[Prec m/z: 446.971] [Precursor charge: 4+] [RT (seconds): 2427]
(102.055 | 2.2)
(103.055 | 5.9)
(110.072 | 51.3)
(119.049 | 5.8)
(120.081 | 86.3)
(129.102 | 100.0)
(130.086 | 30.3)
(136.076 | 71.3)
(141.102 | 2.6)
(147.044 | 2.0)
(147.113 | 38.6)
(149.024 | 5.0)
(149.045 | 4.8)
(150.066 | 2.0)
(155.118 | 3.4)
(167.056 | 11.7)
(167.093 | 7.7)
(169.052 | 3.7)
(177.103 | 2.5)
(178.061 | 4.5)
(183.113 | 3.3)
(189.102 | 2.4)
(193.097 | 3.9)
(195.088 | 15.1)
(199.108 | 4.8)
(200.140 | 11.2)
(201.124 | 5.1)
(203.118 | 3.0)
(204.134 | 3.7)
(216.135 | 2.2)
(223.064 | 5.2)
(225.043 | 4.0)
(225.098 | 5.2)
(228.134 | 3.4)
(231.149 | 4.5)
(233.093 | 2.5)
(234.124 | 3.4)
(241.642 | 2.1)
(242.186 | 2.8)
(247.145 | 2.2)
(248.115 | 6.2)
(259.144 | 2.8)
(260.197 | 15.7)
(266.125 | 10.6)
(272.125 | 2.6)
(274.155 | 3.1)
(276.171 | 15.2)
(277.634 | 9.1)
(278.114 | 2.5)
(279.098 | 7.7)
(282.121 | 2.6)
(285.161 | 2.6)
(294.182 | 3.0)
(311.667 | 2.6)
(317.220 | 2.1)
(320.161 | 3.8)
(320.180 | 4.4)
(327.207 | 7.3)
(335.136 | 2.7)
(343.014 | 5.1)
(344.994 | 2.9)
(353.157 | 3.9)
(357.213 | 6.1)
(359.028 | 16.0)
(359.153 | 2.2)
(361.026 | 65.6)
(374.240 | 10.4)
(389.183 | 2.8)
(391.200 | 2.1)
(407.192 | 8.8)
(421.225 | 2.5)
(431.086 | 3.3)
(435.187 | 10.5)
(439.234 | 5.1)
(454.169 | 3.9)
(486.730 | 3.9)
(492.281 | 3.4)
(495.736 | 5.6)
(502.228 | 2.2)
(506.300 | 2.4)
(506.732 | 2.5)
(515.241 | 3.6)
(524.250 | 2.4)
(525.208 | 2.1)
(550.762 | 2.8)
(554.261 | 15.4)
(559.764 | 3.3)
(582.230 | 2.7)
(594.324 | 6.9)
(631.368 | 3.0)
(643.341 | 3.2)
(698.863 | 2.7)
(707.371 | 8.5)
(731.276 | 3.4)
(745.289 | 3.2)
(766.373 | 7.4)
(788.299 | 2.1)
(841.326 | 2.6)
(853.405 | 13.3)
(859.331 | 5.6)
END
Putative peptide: FKYDIAGHSGDGYNIK [0.99]
Share of listed intensity explained: 66% | Cleavages seen: 12 of 15 | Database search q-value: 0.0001 | Taxon: Mus musculus
Peak annotations: 147.11 y1+, 260.20 y2+, 374.24 y3+, 594.32 y5+, 766.37 y7+, 853.41 y8+, 495.74 y9++, 524.25 y10++, 559.76 y11++, 276.17 b2+, 439.23 b3+, 554.26 b4+, 277.63 b4++, 129.10 y1-H2O+, 130.09 y1-NH3+, 242.19 y2-H2O+, 357.21 y3-NH3+, 486.73 y9-H2O++, 515.24 y10-H2O++, 550.76 y11-H2O++, 259.14 b2-NH3+, 421.23 b3-H2O+, 167.09 int. GH-CO, 195.09 int. GH, 200.14 int. NI-CO, 225.10 int. HS, 228.13 int. NI, 266.13 int. AGH, 278.11 int. YN, 279.10 int. YD, 282.12 int. GHS, 335.14 int. GYN, 353.16 int. AGHS, 391.20 int. YNI, 407.19 int. KYD, 110.07 immonium H, 120.08 immonium F, 136.08 immonium Y

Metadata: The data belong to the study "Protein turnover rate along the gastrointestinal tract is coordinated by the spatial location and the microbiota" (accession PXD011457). The sample originates from Mus musculus. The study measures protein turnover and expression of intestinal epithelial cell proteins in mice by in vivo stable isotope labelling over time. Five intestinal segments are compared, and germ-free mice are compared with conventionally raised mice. Experimental condition: fraction: SAX fraction pH 3. Digest: trypsin. The data were collected using HCD fragmentation.